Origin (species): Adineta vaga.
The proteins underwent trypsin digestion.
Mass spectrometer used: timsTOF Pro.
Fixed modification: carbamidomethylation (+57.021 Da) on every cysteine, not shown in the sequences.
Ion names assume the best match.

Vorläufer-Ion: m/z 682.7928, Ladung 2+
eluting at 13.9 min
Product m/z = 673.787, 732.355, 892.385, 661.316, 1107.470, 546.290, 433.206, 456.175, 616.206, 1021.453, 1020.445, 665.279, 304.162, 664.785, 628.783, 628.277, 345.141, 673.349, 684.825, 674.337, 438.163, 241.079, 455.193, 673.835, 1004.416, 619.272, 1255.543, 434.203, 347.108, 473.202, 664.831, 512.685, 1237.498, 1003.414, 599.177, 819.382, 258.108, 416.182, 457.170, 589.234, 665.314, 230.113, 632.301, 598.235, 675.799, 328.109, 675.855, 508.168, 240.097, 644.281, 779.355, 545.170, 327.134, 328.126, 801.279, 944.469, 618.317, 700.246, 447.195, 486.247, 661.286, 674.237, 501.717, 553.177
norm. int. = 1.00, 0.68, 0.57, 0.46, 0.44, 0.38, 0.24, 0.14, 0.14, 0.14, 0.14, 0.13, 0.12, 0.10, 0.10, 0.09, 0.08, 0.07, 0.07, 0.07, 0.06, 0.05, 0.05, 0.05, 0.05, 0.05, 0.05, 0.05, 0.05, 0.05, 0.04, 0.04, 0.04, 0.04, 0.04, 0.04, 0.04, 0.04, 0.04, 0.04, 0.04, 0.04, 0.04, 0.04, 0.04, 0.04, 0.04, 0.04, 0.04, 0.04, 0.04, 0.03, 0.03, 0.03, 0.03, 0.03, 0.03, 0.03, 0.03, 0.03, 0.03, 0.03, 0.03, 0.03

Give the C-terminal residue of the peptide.
R = arginine.

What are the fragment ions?
230.113 (a(2)), 240.097 (b(2)-H2O), 241.079 (b(2)-NH3), 258.108 (b(2)), 304.162 (y(2)), 327.134 (b(3)-H2O), 345.141 (b(3)), 416.182 (y(3)-NH3), 433.206 (y(3)), 455.193 (b(4)-H2O), 456.175 (b(4)-NH3), 473.202 (b(4)), 501.717 (y(8)-H2O(2+)), 546.290 (y(4)), 616.206 (b(5)-NH3), 661.316 (y(5)), 673.787 (parent-H2O(2+)), 732.355 (y(6)), 801.279 (b(7)-H2O), 892.385 (y(7)), 1003.414 (y(8)-NH3), 1004.416 (y(8)-NH3 iso1), 1020.445 (y(8)), 1021.453 (y(8) iso1), 1107.470 (y(9))

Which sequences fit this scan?
QESQCADLEER (prob. 99%)

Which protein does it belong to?
Uncharacterized protein (EDS130_LOCUS8955, A0A813YHI3, Adineta ricciae), residues 633 to 643 (not unique: other genes encoding it, 2).

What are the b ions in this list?
b2, b3 and b4.

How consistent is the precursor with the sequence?
The error is +2.7 ppm, given a calculated m/z of 682.7910.